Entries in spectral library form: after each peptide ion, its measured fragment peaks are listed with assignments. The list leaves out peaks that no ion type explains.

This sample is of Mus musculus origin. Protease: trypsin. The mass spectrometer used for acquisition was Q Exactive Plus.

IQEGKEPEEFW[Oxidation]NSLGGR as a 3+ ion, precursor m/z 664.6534
158.092 8 y_1-NH3
175.118 14 y_1
186.123 21 internal-GK
199.107 10 internal-EP-CO
225.123 27 b_2-NH3
227.102 14 internal-EP
241.082 8 internal-EE-H2O
242.149 45 b_2
259.092 8 internal-EE
272.134 9 y_3-NH3
289.161 39 y_3
297.154 19 internal-EGK-H2O
315.164 14 internal-EGK
356.144 17 internal-EPE
371.192 13 b_3
394.195 64 y_7-H2O 2+
402.245 27 y_4
444.208 34 internal-EGKE
489.277 64 y_5
503.215 9 internal-PEEF
586.292 13 y_6-NH3
603.319 100 y_6
654.302 10 y_11 2+
685.345 18 b_6
705.287 11 internal-PEEFW[Oxidation]
787.380 52 y_7-H2O
805.394 55 y_7
930.920 9 y_16-H2O 2+
931.422 18 y_16-NH3 2+
952.459 31 y_8
1040.488 14 b_9
1081.499 21 y_9
1210.556 10 y_10
1289.580 9 y_11-H2O
1307.598 100 y_11
Certainty: strong

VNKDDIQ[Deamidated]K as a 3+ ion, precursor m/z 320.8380
72.082 100 immonium V
84.081 25 immonium K-NH3
86.097 13 immonium L/I
87.056 4 immonium N
88.040 8 immonium D
101.108 1 immonium K
129.102 28 y_1-H2O
130.087 11 y_1-NH3
147.113 17 y_1
243.145 2 internal-NK
258.145 9 y_2-H2O
276.155 4 y_2
344.147 2 internal-DDI
358.173 2 internal-NKD
359.158 1 internal-KDD
365.684 3 y_6-NH3 2+
374.199 3 y_6 2+
389.241 3 y_3
422.214 2 y_7-H2O 2+
422.707 5 y_7-NH3 2+
431.220 6 y_7 2+
473.197 4 internal-NKDD
504.267 3 y_4
601.286 1 y_5-H2O
619.294 10 y_5
747.385 2 y_6
Certainty: very strong